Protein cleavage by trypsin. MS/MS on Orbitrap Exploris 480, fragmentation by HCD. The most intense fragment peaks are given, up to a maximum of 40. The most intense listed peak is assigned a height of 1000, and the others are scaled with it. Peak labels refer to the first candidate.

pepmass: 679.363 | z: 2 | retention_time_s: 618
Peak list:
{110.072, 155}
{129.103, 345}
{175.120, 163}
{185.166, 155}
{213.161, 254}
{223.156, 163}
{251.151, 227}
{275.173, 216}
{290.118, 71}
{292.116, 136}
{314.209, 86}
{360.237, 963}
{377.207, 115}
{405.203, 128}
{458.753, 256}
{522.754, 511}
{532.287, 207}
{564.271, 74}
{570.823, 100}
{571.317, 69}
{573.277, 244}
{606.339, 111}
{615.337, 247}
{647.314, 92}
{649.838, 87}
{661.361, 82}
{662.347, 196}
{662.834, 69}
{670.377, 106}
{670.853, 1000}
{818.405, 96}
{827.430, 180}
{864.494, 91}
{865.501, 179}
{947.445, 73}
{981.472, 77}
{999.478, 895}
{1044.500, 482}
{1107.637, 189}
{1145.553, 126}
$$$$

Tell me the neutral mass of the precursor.
Neutral mass: 1356.711 Da; formula: (m/z − 1.00728) × 2.

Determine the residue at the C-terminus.
R, arginine.

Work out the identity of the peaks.
175.12: y1; 818.41: y6; 947.45: y7; 1044.50: y8; 522.75: y8(2+); 1145.55: y9; 573.28: y9(2+); 213.16: b2; 314.21: b3; 564.27: y9-H2O(2+); 185.17: a2

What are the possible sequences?
VLTPEEEEQKR
Probability correct: 90%

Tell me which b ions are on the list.
b2 and b3.

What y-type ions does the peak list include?
y1, y6, y7, y8 and y9.

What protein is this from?
Uncharacterized protein (DVU_3273, Q726A0, Nitratidesulfovibrio vulgaris), residues 14 to 24.